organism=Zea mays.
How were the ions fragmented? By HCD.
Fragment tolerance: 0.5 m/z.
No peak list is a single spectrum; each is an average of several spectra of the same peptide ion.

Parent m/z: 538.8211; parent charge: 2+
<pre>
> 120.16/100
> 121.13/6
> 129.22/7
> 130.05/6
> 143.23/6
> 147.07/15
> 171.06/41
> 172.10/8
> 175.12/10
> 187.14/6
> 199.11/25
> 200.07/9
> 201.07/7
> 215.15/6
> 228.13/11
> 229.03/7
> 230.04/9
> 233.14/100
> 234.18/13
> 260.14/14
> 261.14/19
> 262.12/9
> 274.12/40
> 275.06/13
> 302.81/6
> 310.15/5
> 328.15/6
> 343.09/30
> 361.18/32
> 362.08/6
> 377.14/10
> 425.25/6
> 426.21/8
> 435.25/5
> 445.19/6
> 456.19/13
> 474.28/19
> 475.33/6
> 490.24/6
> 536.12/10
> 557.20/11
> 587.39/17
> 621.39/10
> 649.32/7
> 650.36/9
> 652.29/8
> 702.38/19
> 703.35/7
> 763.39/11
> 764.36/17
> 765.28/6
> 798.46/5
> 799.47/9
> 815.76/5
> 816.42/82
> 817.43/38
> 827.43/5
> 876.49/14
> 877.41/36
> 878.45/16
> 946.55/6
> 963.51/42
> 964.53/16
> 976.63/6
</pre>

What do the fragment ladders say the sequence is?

Precursor at m/z 538.8211 and 2+, hence neutral mass 1075.628 Da.

y ladder as read from the C-terminus, with water plus a proton (19.018) as the base:
y1 147.07: +128.05 = K/Q
y2 260.14: +113.07 = L/I
y3 361.18: +101.04 = T
y4 474.28: +113.10 = L/I
y5 587.39: +113.11 = L/I
y6 702.38: +114.99 = D
y7 816.42: +114.04 = N
y8 963.51: +147.09 = F
Gap between the last y ion and the whole peptide (MH+): 113.12 = L/I

Stepping through the b ions from the N-terminus, beginning from a proton (1.007):
b2 261.14: +260.13 = tentatively E + M, or F + L/I, or L/I + M(+15.99), or P + Y, order unknown
b4 490.24: +229.10 = tentatively D + N, or K/Q + T, order unknown

Match: LFNDLLTLK, calculated mass 1075.628 Da. The masses do not tell L from I or K from Q, so that choice is not read from the ladders.

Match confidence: 0.99
Ions assigned: 233.14 [a2], 120.16 [F immonium], 816.42 [y7], 963.51 [y8], 361.18 [y3], 261.14 [b2], 474.28 [y4], 702.38 [y6], 587.39 [y5], 964.53 [y8 iso1], 147.07 [y1], 260.14 [y2], 799.47 [b7-H2O or y7-NH3], 703.35 [y6 iso1], 490.24 [b4], 475.33 [y4 iso1], 362.08 [y3 iso1], 946.55 [y8-NH3], 798.46 [y7-H2O]